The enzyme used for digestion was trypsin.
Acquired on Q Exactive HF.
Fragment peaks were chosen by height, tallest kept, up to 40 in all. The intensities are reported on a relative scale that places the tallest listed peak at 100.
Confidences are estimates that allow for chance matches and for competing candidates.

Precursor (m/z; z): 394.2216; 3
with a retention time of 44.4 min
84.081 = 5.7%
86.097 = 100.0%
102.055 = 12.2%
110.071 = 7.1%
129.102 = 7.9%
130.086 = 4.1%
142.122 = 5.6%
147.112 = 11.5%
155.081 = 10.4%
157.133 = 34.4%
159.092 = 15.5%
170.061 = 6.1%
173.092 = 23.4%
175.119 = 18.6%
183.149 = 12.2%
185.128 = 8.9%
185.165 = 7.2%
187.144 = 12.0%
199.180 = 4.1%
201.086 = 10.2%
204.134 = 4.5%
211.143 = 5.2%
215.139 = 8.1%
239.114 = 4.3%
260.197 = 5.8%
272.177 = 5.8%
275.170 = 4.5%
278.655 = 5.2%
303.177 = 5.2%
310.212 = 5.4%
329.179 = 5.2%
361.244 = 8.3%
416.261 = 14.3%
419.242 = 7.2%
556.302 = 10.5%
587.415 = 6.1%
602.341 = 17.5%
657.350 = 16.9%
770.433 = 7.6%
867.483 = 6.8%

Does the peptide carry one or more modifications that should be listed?
No modification to report.

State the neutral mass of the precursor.
Taking the proton mass 1.00728 off the m/z and then multiplying by 3 gives 1179.643 Da.

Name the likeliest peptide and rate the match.
LAEPLTHMIR (prob. 99%)

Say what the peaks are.
- y1+, 175.119
- y3+, 419.242
- y4+, 556.302
- y4++, 278.655
- y5+, 657.350
- y5++, 329.179
- y6+, 770.433
- y7+, 867.483
- b2+, 185.128
- a2+, 157.133
- AE-CO internal, 173.092
- PL-CO internal, 183.149
- LT-CO internal, 187.144
- AE internal, 201.086
- PL internal, 211.143
- LT internal, 215.139
- TH internal, 239.114
- Imm-L/I, 86.097
- Imm-E, 102.055
- Imm-H, 110.071

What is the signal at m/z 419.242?
The peak at m/z 419.242 belongs to y3+, i.e. the last 3 residues (MIR), charge 1+.